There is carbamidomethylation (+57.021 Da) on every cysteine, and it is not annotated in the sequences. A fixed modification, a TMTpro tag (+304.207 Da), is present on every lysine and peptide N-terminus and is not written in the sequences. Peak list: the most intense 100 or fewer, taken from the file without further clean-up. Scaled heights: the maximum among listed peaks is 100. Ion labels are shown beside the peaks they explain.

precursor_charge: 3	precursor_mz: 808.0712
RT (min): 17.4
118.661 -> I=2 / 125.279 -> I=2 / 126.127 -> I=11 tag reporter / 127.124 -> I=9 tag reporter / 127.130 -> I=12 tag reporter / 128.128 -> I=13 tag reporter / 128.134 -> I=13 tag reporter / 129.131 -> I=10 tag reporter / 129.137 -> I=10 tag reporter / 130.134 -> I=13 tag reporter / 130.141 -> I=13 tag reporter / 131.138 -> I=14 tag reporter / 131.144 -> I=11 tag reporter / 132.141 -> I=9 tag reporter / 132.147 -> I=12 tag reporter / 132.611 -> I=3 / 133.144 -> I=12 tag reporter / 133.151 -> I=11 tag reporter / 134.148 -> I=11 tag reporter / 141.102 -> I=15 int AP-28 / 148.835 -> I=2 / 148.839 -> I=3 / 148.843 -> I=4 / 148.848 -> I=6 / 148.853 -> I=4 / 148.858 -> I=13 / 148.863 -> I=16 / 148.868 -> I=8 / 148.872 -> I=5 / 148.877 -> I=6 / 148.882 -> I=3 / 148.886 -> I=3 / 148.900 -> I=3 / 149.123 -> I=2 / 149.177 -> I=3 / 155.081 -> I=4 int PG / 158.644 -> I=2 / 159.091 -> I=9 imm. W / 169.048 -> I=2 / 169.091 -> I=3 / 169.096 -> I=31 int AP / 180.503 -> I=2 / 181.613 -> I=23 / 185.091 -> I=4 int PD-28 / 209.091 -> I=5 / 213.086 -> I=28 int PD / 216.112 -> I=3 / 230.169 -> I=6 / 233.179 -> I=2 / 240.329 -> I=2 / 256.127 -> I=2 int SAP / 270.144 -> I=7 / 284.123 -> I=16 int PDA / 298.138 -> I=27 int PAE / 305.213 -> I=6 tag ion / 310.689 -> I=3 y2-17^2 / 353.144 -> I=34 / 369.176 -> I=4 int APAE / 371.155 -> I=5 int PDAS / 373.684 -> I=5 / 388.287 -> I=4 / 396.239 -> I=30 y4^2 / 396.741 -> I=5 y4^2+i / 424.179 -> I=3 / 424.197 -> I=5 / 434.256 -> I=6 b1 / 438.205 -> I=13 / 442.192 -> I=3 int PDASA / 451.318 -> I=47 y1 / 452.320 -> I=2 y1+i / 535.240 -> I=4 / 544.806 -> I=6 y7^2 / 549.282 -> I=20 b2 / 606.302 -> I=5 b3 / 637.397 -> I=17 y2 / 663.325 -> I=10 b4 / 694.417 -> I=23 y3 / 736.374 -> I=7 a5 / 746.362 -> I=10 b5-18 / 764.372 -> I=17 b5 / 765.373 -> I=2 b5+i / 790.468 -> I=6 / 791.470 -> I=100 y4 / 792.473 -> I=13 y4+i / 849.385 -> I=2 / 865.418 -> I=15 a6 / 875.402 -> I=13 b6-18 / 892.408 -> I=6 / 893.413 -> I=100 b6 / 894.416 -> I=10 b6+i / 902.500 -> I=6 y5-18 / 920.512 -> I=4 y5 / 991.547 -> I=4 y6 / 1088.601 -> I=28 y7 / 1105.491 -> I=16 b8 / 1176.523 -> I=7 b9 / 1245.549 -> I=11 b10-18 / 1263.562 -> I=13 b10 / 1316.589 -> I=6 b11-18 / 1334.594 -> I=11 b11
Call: EN[+0.9840]GGTEPDASAPAEPGWK - 99%
PTMs: deamidation on N2
Formula: C93[13C]14H162N22[15N]4O37
Calculated mass: 2421.1945 Da
Precursor error: -1.1 ppm
Source protein: Zinc finger C3HC-type protein 1 (ZC3HC1, Q86WB0)
Location: 442-459
Protein's organism: Homo sapiens
Order not fixed by the main ion series: P7-D8

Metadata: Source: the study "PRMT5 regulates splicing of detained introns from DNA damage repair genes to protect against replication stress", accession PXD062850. Biological source: Homo sapiens. Conditions of this sample: material: Merkel cell carcinoma cells. The digestion used trypsin. The mass spectrometer used was Orbitrap Eclipse, with HCD as the fragmentation method.